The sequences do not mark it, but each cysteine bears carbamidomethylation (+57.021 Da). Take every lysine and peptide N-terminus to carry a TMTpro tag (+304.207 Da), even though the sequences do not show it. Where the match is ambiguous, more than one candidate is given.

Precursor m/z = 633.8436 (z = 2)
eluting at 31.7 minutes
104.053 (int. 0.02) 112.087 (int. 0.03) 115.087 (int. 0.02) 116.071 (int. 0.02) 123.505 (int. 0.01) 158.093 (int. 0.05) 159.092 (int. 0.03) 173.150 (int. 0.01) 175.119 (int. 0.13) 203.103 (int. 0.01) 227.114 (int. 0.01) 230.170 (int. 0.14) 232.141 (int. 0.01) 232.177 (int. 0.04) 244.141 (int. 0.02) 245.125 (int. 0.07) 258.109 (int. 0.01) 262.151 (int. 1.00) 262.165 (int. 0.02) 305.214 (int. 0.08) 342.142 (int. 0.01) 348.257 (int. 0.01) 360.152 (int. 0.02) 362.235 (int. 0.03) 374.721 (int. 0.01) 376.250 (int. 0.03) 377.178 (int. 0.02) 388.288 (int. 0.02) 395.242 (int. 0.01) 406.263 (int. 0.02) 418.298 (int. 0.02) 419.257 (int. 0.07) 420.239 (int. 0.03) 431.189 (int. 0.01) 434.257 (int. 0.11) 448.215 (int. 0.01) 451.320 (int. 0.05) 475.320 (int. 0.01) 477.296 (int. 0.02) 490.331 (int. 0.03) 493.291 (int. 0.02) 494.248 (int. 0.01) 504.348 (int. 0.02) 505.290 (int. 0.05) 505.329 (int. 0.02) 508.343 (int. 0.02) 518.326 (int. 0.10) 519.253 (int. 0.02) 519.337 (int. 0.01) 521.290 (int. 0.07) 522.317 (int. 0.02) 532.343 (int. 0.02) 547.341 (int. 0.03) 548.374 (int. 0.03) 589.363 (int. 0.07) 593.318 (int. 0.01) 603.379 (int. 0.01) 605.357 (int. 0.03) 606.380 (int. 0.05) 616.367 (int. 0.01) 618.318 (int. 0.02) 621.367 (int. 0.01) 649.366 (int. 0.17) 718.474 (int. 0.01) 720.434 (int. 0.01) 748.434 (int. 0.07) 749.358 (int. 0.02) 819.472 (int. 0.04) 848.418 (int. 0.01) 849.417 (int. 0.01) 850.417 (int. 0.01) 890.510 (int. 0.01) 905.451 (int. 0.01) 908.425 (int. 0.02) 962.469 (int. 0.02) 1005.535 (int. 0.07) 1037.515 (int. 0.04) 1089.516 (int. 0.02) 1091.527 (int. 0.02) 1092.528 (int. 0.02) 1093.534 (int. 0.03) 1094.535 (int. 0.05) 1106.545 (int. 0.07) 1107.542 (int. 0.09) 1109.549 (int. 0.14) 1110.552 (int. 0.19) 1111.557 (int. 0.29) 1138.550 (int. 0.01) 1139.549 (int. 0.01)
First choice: GGVMVAADSR
Assignment confidence: 99%
Other candidates: -
Modified residues: only the fixed ones; Formula: C46[13C]7H92N14[15N]2O17S; Bond coverage: 9 of 9; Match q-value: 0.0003; Neutral mass: 1265.673 Da; Residues whose order the peaks leave open: none
Annotated peaks: 175.119 y1 | 262.151 y2 | 377.178 y3 | 448.215 y4 | 519.253 y5 | 618.318 y6 | 749.358 y7 | 905.451 y9 | 362.235 b1 | 419.257 b2 | 518.326 b3 | 649.366 b4 | 748.434 b5 | 819.472 b6 | 890.510 b7 | 1005.535 b8 | 158.093 y1-NH3 | 244.141 y2-H2O | 245.125 y2-NH3 | 360.152 y3-NH3 | 431.189 y4-NH3 | 490.331 a3 | 621.367 a4 | 258.109 int AAD | 104.053 Imm-M | 112.087 Imm-R-NH3 | 305.214 tag ion

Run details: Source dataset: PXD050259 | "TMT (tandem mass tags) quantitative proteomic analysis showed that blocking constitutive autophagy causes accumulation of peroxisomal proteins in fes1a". Organism(s): Arabidopsis thaliana. Sample details: material: seedlings; medium: MS solid medium. The protease used was trypsin. Peptides were fragmented with HCD and the spectra were recorded on Q Exactive HF.